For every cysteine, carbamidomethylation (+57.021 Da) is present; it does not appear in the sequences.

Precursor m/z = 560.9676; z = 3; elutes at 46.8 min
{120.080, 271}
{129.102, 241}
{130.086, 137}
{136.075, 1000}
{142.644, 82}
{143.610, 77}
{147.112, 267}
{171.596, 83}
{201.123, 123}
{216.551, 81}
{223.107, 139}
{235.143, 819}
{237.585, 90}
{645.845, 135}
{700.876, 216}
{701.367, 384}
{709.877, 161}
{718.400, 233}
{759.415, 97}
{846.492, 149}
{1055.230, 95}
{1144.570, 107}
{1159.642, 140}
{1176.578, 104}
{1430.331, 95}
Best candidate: YVQMALEKLESIEK 50%; YVQMALEKLESLEK 50%
Peak assignments (first sequence): {"Imm-Y": 136.075, "a2+": 235.143, "y6-NH3+": 701.367, "y1+": 147.112, "y1-H2O+": 129.102, "y6+": 718.400, "y12-H2O++": 700.876, "y12++": 709.877, "y7+": 846.492, "y10+": 1159.642, "y1-NH3+": 130.086, "y11++": 645.845, "internal-SI": 201.123, "y13++": 759.415}

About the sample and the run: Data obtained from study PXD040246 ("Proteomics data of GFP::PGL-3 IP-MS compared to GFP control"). The sample analysed here came from Caenorhabditis elegans. Sample conditions: material: embryos; treatment: heat stress (26 °C); extract: GFP-Trap immunoprecipitation. Proteolysis: trypsin. Instrument: Orbitrap Exploris 480, HCD.